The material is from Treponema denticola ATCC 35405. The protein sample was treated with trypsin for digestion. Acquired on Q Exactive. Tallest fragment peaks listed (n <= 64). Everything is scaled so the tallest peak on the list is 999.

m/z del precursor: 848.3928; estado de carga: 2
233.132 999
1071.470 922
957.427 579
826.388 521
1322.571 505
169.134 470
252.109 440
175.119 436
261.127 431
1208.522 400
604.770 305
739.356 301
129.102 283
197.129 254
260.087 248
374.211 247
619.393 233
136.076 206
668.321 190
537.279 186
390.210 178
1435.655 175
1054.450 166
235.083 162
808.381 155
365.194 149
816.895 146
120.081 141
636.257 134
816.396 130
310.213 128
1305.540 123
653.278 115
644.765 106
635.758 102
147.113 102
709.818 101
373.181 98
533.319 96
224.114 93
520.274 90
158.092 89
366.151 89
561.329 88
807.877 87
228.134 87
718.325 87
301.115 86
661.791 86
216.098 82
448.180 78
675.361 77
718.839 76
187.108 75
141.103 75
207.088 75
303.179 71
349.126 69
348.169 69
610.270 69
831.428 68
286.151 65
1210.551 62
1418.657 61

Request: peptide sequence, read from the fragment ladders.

The neutral mass of the precursor (m/z 848.3928, 2+) is 1694.771 Da.

y series, C-terminal residue first, counted from water plus a proton (19.018):
y1 175.119: +156.101 = R
y2 303.179: +128.060 = Q
y3 390.210: +87.031 = S
y4 537.279: +147.069 = F
y5 668.321: +131.042 = M
y7 826.388: +158.067 = a gap that could be A + S, or G + T
y9 1071.470: +245.082 = a gap that could be M + N
y10 1208.522: +137.052 = H
y11 1322.571: +114.049 = N
y12 1435.655: +113.084 = L/I
Subtracting the last y ion from MH+: 260.12 = a gap that could be L/I + M(+15.99), or P + Y

The b series goes from the N-terminus, and its starting value is a proton (1.007):
b2 261.127: +260.120 = a gap that could be L/I + M(+15.99), or P + Y
b3 374.211: +113.084 = L/I
b? 739.356: +365.145 = unidentified residues
b? 957.427: +218.071 = a gap that could be A + M(+15.99), or M + S

Given the precursor mass, the b ion at 739.356 and the y ion at 1071.470 break bonds that are 114.04 apart: N
Given the precursor mass, the b ion at 739.356 and the y ion at 826.388 break bonds that are 131.04 apart: M
Given the precursor mass, the b ion at 957.427 and the y ion at 826.388 break bonds that are 87.03 apart: S
Given the precursor mass, the b ion at 957.427 and the y ion at 668.321 break bonds that are 71.04 apart: A

Putting the steps together: <gap 260.120>LNHNMSAMFSQR. This is not a full sequence. L stands for leucine or isoleucine, which have the same mass.

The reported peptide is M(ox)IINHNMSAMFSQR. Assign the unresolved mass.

260.120: M(ox)I, 260.119 by calculation
Calculated mass 1694.769 Da; observed 1694.771 Da.

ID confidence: 99%
Marked peaks:
mz,ion
233.132,a2
1071.470,y9
957.427,b8
826.388,y7
1322.571,y11
252.109,int(NH)
175.119,y1
261.127,b2
1208.522,y10
604.770,y10^2
739.356,b6
197.129,b2-64
374.211,b3
668.321,y5
537.279,y4
390.210,y3
1435.655,y12
1054.450,y9-17
808.381,y7-18
365.194,int(INH)
816.895,precursor-64^2 13C
120.081,imm F
816.396,precursor-64^2
310.213,b3-64
1305.540,y11-17
653.278,y11-17^2
709.818,y12-17^2
373.181,y3-17
224.114,int(NH-28)
158.092,y1-17
366.151,int(NHN)
228.134,int(IN)
718.325,y12^2
661.791,y11^2
216.098,int(SQ)
675.361,b6-64
303.179,y2
286.151,y2-17